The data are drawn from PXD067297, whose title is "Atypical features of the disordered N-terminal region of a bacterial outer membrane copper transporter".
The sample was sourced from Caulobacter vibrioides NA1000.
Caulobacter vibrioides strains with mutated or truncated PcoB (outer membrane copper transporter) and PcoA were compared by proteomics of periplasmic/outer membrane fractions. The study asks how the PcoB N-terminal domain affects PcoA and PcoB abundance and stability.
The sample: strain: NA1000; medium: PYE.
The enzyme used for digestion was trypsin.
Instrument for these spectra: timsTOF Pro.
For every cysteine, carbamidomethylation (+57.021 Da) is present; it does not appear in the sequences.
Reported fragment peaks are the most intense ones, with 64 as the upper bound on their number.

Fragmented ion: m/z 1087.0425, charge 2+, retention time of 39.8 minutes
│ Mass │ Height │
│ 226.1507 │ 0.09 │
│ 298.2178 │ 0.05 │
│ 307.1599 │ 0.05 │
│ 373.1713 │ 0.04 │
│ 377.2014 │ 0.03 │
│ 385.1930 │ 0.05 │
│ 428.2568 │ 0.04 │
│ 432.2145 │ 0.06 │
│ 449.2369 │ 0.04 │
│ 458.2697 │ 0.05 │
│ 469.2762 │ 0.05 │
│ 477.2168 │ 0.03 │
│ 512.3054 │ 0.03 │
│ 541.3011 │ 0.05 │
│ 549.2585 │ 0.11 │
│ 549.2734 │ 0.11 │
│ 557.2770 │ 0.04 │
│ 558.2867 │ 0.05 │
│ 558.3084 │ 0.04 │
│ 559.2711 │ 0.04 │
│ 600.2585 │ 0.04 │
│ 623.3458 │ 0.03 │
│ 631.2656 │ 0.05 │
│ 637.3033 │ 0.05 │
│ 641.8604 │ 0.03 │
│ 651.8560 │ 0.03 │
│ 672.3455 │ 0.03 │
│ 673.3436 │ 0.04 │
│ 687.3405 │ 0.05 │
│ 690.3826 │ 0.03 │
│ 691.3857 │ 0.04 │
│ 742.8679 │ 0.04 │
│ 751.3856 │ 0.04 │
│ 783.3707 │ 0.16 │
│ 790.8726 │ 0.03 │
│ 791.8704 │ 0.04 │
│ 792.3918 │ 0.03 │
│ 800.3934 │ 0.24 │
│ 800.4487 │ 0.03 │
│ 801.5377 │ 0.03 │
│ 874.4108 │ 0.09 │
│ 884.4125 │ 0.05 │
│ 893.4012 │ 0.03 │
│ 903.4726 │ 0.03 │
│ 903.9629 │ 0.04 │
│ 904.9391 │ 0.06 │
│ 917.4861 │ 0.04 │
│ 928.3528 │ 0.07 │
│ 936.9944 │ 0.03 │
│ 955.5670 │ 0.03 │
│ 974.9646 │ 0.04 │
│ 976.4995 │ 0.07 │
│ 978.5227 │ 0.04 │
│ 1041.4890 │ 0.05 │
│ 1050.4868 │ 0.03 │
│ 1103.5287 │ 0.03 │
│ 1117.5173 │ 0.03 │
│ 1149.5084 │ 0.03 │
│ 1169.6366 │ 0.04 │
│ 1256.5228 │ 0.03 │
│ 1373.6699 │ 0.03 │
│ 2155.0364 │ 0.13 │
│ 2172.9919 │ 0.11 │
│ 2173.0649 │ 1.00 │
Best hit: IIAEMNQPGSGVDVAAATAAMR
Conf.: 90%
Next best: none in contention
Elemental formula: C90H153N27O31S2
Theoretical neutral mass: 2172.0667 Da
Mass error: +1.7 ppm
Intensity explained: 47%
Cleavages seen: 8 of 21
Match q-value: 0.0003
Fragment ions: 298.2178: b3, 377.2014: y3, 549.2734: y5, 558.2867: b5, 672.3455: b6, 673.3436: y7-18, 687.3405: y15(2+), 742.8679: y16-17(2+), 751.3856: y16(2+), 783.3707: b7-17, 800.3934: b7, 976.4995: y10, 1041.4890: b10, 1373.6699: y15, 2173.0649: prec